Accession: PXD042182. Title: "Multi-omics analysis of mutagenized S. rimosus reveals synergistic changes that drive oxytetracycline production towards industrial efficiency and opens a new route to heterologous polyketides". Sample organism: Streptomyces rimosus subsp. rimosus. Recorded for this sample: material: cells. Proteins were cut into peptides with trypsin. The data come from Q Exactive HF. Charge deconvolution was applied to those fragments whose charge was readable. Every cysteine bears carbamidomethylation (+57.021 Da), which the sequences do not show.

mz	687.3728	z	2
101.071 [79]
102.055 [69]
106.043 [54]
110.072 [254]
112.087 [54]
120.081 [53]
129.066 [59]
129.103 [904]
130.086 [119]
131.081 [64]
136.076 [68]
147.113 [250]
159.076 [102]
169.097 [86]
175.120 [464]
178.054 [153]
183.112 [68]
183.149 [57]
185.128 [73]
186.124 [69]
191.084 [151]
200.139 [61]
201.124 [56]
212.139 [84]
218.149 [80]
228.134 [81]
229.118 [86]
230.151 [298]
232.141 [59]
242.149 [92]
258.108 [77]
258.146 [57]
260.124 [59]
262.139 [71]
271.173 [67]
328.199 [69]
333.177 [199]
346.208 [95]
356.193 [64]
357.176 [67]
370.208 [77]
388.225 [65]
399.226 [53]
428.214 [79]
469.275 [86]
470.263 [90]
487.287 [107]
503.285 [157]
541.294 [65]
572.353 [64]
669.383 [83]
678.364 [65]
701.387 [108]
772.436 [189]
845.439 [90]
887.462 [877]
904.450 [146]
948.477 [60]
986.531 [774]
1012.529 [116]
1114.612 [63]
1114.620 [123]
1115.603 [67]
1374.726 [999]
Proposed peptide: SATKVDAEAIAAAR [secure, 99%]
Modifications: none; Theoretical neutral mass: 1372.7310 Da; Mass error: +0.0 ppm; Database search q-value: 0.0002; Source protein: D-3-phosphoglycerate dehydrogenase (serA1, A0ABY3YXS1); Organism: Streptomyces rimosus; Order not shown by the fragments: S1-A2, A9-I10
Labelled peaks: 175.120 [y1 +R], 572.353 [y6], 701.387 [y7 +E], 772.436 [y8 +A], 887.462 [y9 +D], 1114.620 [y11 +KV], 159.076 [b2 +SA], 260.124 [b3 +T], 388.225 [b4 +K], 487.287 [b5 +V], 986.531 [b10], 370.208 [b4-H2O], 469.275 [b5-H2O], 470.263 [b5-NH3], 428.214 [b9-H2O²⁺], 131.081 [a2], 678.364 [p-H2O²⁺], 102.055 [imm(E)], 112.087 [imm(R-NH3)]